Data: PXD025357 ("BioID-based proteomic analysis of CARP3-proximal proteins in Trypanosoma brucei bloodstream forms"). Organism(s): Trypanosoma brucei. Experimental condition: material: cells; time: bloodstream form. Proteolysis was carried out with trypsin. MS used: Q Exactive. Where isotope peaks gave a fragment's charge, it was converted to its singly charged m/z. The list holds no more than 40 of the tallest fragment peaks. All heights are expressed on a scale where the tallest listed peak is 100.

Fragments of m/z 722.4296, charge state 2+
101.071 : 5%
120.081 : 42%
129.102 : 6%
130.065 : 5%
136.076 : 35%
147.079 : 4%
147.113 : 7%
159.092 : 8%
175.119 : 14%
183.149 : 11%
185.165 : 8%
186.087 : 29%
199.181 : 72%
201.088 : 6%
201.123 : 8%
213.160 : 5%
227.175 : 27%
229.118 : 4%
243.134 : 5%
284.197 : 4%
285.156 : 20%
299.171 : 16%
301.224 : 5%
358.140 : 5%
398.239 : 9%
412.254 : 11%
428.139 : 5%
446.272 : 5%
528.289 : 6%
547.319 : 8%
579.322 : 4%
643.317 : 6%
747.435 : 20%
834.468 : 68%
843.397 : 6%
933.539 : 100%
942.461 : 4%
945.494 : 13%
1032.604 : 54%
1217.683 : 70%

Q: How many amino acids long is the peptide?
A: 14 residues in total.

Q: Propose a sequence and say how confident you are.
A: LIGQVVSSLTASLR
Conf.: firm, 99%

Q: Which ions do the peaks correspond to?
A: 101.071: imm(Q), 175.119: y1, 186.087: int GQ, 199.181: a2, 201.123: int SL, 227.175: b2, 284.197: b3, 285.156: int GQV, 299.171: int IGQ, 398.239: int IGQV, 412.254: b4, 446.272: y4, 547.319: y5, 747.435: y7, 834.468: y8, 933.539: y9, 1032.604: y10, 1217.683: y12

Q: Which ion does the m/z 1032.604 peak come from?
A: The ion observed at m/z 1032.604 is y10. It represents the last 10 residues (VVSSLTASLR), charge 1+.